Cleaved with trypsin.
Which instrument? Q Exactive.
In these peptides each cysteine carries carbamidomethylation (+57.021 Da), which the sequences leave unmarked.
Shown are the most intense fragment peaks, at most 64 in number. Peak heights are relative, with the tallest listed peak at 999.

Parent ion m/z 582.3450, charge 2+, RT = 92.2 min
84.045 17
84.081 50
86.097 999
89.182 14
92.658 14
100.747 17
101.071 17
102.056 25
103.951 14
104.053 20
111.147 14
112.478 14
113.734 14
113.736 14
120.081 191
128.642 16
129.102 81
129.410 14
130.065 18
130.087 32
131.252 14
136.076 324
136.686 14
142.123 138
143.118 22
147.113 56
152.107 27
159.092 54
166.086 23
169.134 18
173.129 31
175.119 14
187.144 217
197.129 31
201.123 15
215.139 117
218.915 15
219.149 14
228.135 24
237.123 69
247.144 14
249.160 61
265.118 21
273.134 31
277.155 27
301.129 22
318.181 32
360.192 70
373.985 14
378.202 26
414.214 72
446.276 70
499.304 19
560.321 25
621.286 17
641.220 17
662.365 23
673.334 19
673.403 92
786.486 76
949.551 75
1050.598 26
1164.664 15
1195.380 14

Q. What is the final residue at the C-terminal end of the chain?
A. Lysine, i.e. K.

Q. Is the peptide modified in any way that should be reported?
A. Modifications to report: none.

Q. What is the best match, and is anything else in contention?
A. ITYLLNWIK 99%

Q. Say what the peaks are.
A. {"147.113": "y1", "446.276": "y3", "560.321": "y4", "673.403": "y5", "786.486": "y6", "949.551": "y7", "1050.598": "y8", "215.139": "b2", "378.202": "b3", "129.102": "y1-H2O", "130.087": "y1-NH3", "197.129": "b2-H2O", "360.192": "b3-H2O", "187.144": "a2", "228.135": "internal-LN", "237.123": "internal-TY-CO", "249.160": "internal-YL-CO", "265.118": "internal-TY", "273.134": "internal-NW-CO", "277.155": "internal-YL", "301.129": "internal-NW", "414.214": "internal-LNW", "84.081": "imm(K-NH3)", "86.097": "imm(L/I)", "136.076": "imm(Y)", "159.092": "imm(W)"}